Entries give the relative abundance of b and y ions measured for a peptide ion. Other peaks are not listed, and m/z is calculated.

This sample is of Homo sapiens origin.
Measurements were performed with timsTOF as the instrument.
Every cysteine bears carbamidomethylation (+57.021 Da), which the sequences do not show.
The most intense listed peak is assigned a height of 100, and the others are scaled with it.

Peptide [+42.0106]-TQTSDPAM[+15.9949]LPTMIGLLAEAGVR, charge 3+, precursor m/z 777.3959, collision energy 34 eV
1. 414.751: 100 (y8(2+))
2. 531.289: 65 (y5)
3. 602.326: 49 (y6)
4. 664.374: 69 (y13(2+))
5. 715.410: 30 (y7)
6. 720.916: 91 (y14(2+))
7. 828.494: 73 (y8)
8. 885.515: 41 (y9)
9. 998.599: 65 (y10)
10. 1327.740: 68 (y13)

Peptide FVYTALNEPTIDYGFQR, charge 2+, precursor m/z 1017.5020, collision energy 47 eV
1. 303.178: 67 (y2)
2. 410.207: 25 (b3)
3. 450.246: 57 (y3)
4. 507.267: 100 (y4)
5. 511.255: 24 (b4)
6. 582.292: 61 (b5)
7. 670.331: 87 (y5)
8. 695.376: 22 (b6)
9. 785.358: 62 (y6)
10. 809.419: 75 (b7)
11. 898.442: 58 (y7)
12. 938.462: 62 (b8)
13. 999.489: 63 (y8)
14. 1096.542: 95 (y9)
15. 1339.628: 62 (y11)
16. 1452.712: 49 (y12)

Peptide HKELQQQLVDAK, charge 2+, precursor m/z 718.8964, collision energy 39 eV
1. 266.161: 72 (b2)
2. 333.177: 60 (y3)
3. 395.204: 68 (b3)
4. 432.245: 47 (y4)
5. 508.288: 100 (b4)
6. 545.329: 57 (y5)
7. 636.346: 30 (b5)
8. 673.388: 94 (y6)
9. 764.405: 84 (b6)
10. 801.446: 57 (y7)
11. 892.464: 67 (b7)
12. 929.505: 62 (y8)
13. 1042.589: 91 (y9)
14. 1104.616: 59 (b9)
15. 1171.632: 73 (y10)
16. 1219.643: 53 (b10)

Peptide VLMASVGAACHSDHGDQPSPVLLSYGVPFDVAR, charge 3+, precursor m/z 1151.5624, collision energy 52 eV
1. 344.200: 65 (b3)
2. 415.237: 15 (b4)
3. 502.269: 45 (b5)
4. 704.373: 100 (y6)
5. 729.396: 17 (b8)
6. 804.848: 59 (b16(2+))
7. 858.970: 37 (y16(2+))
8. 860.462: 41 (y8)
9. 868.878: 38 (b17(2+))
10. 960.920: 39 (b19(2+))
11. 1009.023: 43 (y19(2+))
12. 1023.526: 43 (y9)
13. 1058.981: 47 (b21(2+))
14. 1097.523: 49 (b11)
15. 1110.558: 39 (y10)
16. 1115.523: 35 (b22(2+))
17. 1223.642: 14 (y11)
18. 1336.726: 6 (y12)
19. 1519.725: 13 (y29(2+))
20. 1555.243: 58 (y30(2+))